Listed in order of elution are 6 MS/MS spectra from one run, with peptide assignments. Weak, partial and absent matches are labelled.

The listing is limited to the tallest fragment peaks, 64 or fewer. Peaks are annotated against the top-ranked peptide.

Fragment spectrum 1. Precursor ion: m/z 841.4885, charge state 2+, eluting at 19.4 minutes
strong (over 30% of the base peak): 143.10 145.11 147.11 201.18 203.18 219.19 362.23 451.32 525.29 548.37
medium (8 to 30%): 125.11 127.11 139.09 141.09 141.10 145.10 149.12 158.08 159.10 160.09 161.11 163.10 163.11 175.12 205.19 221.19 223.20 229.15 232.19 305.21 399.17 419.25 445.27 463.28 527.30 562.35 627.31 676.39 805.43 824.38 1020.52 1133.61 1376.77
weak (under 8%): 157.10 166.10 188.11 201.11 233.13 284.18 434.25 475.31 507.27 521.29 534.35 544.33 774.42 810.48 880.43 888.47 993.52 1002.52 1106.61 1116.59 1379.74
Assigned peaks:
  451.32 y1
  548.37 y2
  362.23 b1
  463.28 b2
  562.35 b3
  676.39 b4
  805.43 b5
  1020.52 b7
  1133.61 b8
  445.27 b2-H2O
  544.33 b3-H2O
  888.47 b6-H2O
  1002.52 b7-H2O
  1116.59 b8-NH3
  534.35 a3
  305.21 whole tag
Suggested sequence: (+304.21)-GTVNETNLPK(+304.21) via the M+1 peak
Probability correct: 0.99
Molecular formula: C59[13C]14H125N19[15N]2O23
Theoretical neutral mass: 1679.9668 Da
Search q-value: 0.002
Residues the ladder does not order: T6-N7

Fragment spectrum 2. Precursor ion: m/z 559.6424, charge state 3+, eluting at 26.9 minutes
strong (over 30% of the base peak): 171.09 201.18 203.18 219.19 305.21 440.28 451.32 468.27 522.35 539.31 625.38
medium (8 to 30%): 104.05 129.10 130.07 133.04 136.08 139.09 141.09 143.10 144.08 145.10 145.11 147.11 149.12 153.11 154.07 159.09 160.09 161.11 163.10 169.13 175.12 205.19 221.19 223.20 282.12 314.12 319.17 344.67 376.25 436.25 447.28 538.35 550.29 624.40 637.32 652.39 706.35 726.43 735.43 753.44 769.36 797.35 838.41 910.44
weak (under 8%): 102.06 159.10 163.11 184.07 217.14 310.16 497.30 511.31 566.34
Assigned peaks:
  451.32 y1
  522.35 y2
  440.28 y5++
  436.25 b1
  550.29 b2
  637.32 b3
  797.35 b4
  910.44 b5
  769.36 a4
  104.05 immonium M
  133.04 immonium C(cam)
  305.21 whole tag
Suggested sequence: (+304.21)-MNSC(+57.02)ILMAK(+304.21) via the M+1 peak
Probability correct: 0.99
Molecular formula: C57[13C]14H126N18[15N]2O19S3
Theoretical neutral mass: 1674.9081 Da
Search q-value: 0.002
Residues the ladder does not order: L6-M7

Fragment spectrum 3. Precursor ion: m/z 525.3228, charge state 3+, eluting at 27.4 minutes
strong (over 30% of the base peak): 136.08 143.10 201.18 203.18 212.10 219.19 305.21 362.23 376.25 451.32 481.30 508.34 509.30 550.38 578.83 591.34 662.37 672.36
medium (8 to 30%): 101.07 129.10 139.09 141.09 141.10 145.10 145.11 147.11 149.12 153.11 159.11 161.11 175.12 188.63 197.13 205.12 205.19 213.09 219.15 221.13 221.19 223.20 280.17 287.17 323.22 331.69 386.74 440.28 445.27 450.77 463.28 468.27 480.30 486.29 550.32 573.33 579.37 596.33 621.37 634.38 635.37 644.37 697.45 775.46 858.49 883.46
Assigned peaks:
  451.32 y1
  550.38 y2
  697.45 y3
  376.25 b1
  463.28 b2
  591.34 b3
  662.37 b4
  775.46 b5
  445.27 b2-H2O
  573.33 b3-H2O
  644.37 b4-H2O
  858.49 b6-H2O
  634.38 a4
  101.07 immonium Q
  305.21 whole tag
Suggested sequence: (+304.21)-ASQALTFVK(+304.21) via the M+1 peak
Probability correct: 0.99
Molecular formula: C58[13C]14H121N17[15N]2O19
Theoretical neutral mass: 1571.9497 Da
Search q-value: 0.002
Residues the ladder does not order: none

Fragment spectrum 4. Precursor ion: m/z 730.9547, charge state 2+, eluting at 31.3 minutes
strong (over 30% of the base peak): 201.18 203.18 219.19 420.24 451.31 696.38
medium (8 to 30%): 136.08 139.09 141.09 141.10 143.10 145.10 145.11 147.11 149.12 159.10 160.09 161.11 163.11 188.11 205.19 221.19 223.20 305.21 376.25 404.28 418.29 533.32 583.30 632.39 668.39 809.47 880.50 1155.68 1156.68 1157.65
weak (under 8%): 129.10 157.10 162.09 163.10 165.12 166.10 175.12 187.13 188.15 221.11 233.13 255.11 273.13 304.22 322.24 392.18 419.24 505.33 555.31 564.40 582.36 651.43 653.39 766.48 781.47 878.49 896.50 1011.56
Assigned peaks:
  451.31 y1
  564.40 y2
  651.43 y3
  420.24 b1
  533.32 b2
  696.38 b3
  809.47 b4
  896.50 b5
  878.49 b5-H2O
  505.33 a2
  668.39 a3
  781.47 a4
  136.08 immonium Y
  305.21 whole tag
Suggested sequence: (+304.21)-DIYLSLK(+304.21) via the M+1 peak
Probability correct: 0.99
Molecular formula: C54[13C]14H114N14[15N]2O18
Theoretical neutral mass: 1458.8907 Da
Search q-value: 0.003
Residues the ladder does not order: none

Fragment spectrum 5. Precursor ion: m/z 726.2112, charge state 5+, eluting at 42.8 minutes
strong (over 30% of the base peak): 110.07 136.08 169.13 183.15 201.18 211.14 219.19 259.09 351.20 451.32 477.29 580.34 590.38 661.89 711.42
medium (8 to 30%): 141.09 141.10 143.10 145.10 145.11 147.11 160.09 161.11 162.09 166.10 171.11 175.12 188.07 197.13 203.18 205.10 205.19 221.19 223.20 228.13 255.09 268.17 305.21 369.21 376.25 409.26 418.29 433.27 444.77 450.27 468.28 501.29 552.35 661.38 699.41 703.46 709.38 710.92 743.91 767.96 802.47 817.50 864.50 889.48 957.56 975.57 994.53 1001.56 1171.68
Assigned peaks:
  451.32 y1
  864.50 y5
  1001.56 y6
  501.29 y6++
  743.91 y11++
  889.48 y13++
  994.53 y15++
  477.29 b2
  590.38 b3
  703.46 b4
  817.50 b5
  975.57 b7
  1171.68 b9
  957.56 b7-H2O
  268.17 int. PIG
  369.21 int. PIGT
  468.28 int. PIGTV
  110.07 immonium H
  136.08 immonium Y
  305.21 whole tag
Suggested sequence: (+304.21)-TAIINASPVPIGTVPIYQAVESVHGNIEK(+304.21) via the M+1 peak
Probability correct: 0.90
Molecular formula: C150[13C]14H269N41[15N]2O48
Theoretical neutral mass: 3625.0341 Da
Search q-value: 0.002
Residues the ladder does not order: T1-A2, A6-S7, P8-V9, P10-V14, P15-I16, Y17-Q18, A19-V23, G25-E28

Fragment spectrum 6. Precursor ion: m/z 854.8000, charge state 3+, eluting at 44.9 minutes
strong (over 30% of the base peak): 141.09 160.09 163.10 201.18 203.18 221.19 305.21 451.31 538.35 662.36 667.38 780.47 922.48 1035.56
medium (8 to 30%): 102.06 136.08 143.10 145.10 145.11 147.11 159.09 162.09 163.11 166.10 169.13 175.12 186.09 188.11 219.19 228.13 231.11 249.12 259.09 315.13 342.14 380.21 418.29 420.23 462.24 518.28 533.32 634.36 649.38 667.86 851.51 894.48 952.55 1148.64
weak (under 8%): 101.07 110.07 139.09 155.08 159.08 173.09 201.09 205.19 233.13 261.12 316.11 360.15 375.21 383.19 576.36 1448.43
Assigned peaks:
  451.31 y1
  538.35 y2
  667.38 y3
  780.47 y4
  851.51 y5
  952.55 y6
  420.23 b1
  533.32 b2
  662.36 b3
  922.48 b5
  1035.56 b6
  1148.64 b7
  649.38 y3-H2O
  634.36 a3
  894.48 a5
  155.08 int. TA-H2O
  173.09 int. TA
  186.09 int. NA
  201.09 int. AE
  228.13 int. IN
  231.11 int. FT-H2O
  233.13 int. PY-CO
  249.12 int. FT
  261.12 int. PY
  315.13 int. NAE
  102.06 immonium E
  136.08 immonium Y
  305.21 whole tag
Suggested sequence: (+304.21)-DLEPYIINAEFTALESK(+304.21) via the M+1 peak
Probability correct: 0.60
Other contenders: (+304.21)-DLEPYIIN(+0.98)AEFTALESK(+304.21) (0.40)

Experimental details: The sample originates from Microcystis aeruginosa. Conditions of this sample: strain: FACHB-905; material: cells; medium: BG-11 with varied phosphorus; time: 7 days; mixed conditions: phosphorus 5.4 mg/L (2 replicates), 0.054 mg/L (3 replicates), 0 mg/L (3 replicates); fraction: SCX fraction 7. Protease used: trypsin. The spectra come from Q Exactive HF, and fragmentation was by HCD.